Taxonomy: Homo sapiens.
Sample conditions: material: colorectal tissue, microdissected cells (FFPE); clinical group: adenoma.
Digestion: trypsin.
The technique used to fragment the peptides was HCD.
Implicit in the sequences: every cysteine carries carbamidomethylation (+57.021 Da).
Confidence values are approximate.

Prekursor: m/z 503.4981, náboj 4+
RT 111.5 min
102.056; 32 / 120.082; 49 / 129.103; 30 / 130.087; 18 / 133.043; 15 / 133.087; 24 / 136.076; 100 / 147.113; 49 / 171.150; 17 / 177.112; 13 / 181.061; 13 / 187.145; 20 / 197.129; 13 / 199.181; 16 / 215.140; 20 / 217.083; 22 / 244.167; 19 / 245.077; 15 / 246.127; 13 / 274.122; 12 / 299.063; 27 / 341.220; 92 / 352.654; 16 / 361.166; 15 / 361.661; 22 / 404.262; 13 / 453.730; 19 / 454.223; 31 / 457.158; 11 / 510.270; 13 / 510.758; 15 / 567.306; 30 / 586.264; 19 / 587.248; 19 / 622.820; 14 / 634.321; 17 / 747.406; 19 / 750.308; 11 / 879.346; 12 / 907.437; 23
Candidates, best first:
* ADRDQYELLCLDN[Deamidated]TRK | 0.98
PTMs: deamidation on N13; Chemical formula: C83H135N25O31S; Monoisotopic mass: 2009.9477 Da; Cleavages seen: 8 of 15; Organism: Homo sapiens; Order not shown by the fragments: A1-Q5, Y6-E7, D12-N13, T14-R15
Fragment assignments: immonium E (102.06), y1-H2O (129.10), y1-NH3 (130.09), immonium C(cam) (133.04), immonium Y (136.08), y1 (147.11), y3 (404.26), y7++ (454.22), y8++ (510.76), y9++ (567.31), b5 (586.26), y10-H2O++ (622.82), y5 (634.32), y6 (747.41), y7 (907.44)